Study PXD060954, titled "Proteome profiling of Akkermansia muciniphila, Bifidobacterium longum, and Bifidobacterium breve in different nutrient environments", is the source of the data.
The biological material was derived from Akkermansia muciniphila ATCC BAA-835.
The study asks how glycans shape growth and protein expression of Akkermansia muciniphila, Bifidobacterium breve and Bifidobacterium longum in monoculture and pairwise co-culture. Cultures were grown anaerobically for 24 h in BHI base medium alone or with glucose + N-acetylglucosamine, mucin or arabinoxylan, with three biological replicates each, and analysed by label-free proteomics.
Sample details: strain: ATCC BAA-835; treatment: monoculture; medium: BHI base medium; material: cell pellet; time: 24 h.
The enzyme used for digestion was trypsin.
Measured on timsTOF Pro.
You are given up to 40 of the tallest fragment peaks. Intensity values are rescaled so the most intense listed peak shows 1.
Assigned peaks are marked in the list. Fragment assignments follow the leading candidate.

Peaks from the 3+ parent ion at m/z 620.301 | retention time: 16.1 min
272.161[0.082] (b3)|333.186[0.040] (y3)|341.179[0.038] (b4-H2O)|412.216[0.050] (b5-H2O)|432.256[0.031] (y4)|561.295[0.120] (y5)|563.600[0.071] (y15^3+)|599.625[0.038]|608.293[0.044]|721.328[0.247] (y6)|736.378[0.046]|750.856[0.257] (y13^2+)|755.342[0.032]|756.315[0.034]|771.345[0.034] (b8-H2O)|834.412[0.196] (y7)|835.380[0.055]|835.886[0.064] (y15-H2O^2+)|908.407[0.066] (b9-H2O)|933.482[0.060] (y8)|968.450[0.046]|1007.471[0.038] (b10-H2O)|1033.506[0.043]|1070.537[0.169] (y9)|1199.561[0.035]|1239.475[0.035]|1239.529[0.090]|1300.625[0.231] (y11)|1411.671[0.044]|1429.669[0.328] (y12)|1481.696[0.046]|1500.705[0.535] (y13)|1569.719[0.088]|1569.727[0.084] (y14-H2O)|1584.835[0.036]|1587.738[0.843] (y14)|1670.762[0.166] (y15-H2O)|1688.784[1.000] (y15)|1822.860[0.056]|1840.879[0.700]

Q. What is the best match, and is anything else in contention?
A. GLTSAETEHVLC[+57.0215]EVSAR (very high)